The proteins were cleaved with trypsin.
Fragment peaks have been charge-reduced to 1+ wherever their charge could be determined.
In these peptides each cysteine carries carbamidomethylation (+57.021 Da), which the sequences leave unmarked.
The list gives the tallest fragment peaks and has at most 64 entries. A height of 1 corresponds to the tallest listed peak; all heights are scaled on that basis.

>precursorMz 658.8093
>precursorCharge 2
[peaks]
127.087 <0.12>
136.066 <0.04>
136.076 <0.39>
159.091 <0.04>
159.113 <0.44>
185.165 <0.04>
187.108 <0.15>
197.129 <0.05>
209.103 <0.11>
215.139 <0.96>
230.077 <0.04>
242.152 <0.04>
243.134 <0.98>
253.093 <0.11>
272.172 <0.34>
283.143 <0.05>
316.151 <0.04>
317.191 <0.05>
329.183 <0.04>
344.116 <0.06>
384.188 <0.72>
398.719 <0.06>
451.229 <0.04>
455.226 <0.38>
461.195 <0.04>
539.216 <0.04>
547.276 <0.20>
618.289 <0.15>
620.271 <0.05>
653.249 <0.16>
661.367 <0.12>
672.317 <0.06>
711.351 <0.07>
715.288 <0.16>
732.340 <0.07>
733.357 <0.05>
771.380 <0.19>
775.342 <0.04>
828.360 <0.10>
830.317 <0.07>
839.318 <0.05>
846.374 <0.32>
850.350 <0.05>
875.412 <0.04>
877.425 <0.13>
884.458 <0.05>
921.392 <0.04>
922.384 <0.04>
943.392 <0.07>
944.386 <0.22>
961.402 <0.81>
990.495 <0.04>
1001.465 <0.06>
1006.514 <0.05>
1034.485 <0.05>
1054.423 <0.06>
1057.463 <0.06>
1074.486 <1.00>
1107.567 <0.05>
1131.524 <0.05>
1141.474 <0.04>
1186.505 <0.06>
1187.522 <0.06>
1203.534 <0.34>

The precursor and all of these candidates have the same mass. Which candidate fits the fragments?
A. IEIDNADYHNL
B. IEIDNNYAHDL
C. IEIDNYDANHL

B: IEIDNNYAHDL.

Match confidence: 99%
Ions assigned:
  384.188 y3
  455.226 y4
  618.289 y5
  846.374 y7
  961.402 y8
  1074.486 y9
  1203.534 y10
  243.134 b2
  828.360 y7-H2O
  943.392 y8-H2O
  1057.463 y9-NH3
  1186.505 y10-NH3
  215.139 a2
  209.103 internal-AH
  230.077 internal-DN
  253.093 internal-HD
  136.076 immonium Y